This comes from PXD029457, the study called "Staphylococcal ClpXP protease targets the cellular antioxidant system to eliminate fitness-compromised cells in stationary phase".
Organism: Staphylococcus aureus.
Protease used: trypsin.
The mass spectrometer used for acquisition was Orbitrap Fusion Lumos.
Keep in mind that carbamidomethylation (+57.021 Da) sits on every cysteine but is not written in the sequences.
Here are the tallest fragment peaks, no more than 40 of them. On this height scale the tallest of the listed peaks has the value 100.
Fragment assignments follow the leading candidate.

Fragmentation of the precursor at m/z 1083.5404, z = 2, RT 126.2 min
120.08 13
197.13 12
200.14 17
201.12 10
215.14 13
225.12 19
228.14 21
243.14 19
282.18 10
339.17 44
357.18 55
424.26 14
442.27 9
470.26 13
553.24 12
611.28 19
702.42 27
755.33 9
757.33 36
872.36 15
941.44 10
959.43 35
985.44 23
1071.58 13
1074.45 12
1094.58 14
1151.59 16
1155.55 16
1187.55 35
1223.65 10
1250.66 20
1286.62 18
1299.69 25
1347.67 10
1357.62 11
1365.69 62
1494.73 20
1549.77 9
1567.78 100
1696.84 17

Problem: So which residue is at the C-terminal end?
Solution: Serine, written S.

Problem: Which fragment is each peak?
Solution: 611.28 = y6; 755.33 = y8; 959.43 = y10; 1074.45 = y11; 1187.55 = y12; 1286.62 = y13; 1567.78 = y16; 1696.84 = y17; 243.14 = b2; 357.18 = b3; 470.26 = b4; 1549.77 = y16-H2O; 225.12 = b2-H2O; 339.17 = b3-H2O; 215.14 = a2; 442.27 = a4; 200.14 = internal LN-CO; 228.14 = internal LN; 282.18 = internal PLA; 120.08 = immonium F

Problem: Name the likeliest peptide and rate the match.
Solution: ELNIEPLAVLDGFGSHGVDPS
Posterior probability: 0.99

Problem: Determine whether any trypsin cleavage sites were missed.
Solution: None present.

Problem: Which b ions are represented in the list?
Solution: b2, b3 and b4.

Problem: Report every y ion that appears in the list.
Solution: y6, y8, y10, y11, y12, y13, y16 and y17.